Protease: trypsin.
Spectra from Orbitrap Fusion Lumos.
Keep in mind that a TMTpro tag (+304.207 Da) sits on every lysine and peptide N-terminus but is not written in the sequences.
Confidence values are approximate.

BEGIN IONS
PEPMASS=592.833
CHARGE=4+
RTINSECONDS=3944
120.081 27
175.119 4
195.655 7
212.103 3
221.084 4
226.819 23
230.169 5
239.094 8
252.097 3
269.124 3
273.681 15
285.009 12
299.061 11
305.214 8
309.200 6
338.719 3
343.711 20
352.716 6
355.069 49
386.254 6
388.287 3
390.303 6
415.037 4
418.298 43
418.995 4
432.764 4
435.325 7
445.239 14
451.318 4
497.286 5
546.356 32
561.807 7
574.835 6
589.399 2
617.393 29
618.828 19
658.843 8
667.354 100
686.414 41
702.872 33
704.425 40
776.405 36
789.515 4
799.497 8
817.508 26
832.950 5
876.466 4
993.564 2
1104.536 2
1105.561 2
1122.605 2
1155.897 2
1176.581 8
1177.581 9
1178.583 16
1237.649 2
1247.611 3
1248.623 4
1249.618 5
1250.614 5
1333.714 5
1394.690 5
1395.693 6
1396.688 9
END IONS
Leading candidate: IQASLFAPNEEEKQR - 0.99
Modifications: only the fixed ones
Matched intensity: 64%
Backbone bonds with an ion: 12 of 14
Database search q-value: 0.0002
Neutral mass: 2367.303 Da
Residues whose order the peaks leave open: E12-Q14
Peak labels:
y1 175.12
y4^2 432.76
y5 993.56
y5^2 497.29
y6 1122.61
y6^2 561.81
y7^2 618.83
y8^2 667.35
y8^3 445.24
y9^2 702.87
y10^2 776.41
y11^2 832.95
y12^2 876.47
b1 418.30
b2 546.36
b3 617.39
b4 704.43
b5 817.51
y8-17^2 658.84
b4-18 686.41
b5-18 799.50
a1 390.30
a3 589.40
a5 789.52
int PN 212.10
immonium F 120.08
whole tag 305.21